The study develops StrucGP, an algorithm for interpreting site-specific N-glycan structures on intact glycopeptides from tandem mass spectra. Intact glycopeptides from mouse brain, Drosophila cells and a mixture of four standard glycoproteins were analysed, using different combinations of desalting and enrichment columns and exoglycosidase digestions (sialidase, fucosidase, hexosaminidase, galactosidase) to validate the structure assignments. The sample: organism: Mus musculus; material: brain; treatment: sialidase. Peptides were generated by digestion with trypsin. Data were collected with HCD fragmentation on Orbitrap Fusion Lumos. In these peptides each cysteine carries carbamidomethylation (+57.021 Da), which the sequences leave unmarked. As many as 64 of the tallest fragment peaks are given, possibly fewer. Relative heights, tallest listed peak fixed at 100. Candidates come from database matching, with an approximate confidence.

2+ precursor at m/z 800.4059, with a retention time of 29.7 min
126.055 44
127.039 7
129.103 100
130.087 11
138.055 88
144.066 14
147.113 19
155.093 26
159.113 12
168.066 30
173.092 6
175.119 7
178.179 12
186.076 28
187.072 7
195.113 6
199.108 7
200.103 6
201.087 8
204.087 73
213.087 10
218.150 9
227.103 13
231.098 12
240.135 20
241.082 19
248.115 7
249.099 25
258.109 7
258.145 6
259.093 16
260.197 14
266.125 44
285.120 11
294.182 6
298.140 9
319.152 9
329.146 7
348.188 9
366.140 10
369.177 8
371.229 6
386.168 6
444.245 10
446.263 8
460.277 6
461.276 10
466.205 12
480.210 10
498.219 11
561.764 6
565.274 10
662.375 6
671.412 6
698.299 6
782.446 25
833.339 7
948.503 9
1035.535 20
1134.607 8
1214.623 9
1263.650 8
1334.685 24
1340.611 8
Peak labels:
y(1) +K 147.11
y(2) +L 260.20
y(4) +AQ(deam) 460.28
y(6) +TT 662.38
y(9) +GTQ 948.50
y(10) +S 1035.54
y(11) +V 1134.61
y(12) +E 1263.65
y(13) +A 1334.69
b(2) +HQ 266.13
b(4) +AE 466.21
b(5) +V 565.27
b(13) 1340.61
y(1)-H2O 129.10
y(1)-NH3 130.09
y(3)-H2O 371.23
b(2)-H2O 248.12
b(2)-NH3 249.10
b(3)-H2O 319.15
b(11)-H2O++ 561.76
int. QAE 329.15
Hits:
* HQAEVSGTQTTAQ(deam)LK (95%)
Calculated mass: 1598.7900 Da
Explained intensity: 35%
Cleavages seen: 9 of 14
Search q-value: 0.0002
Measured neutral mass: 1598.797 Da
Order not shown by the fragments: H1-Q2, G7-Q9, A12-Q13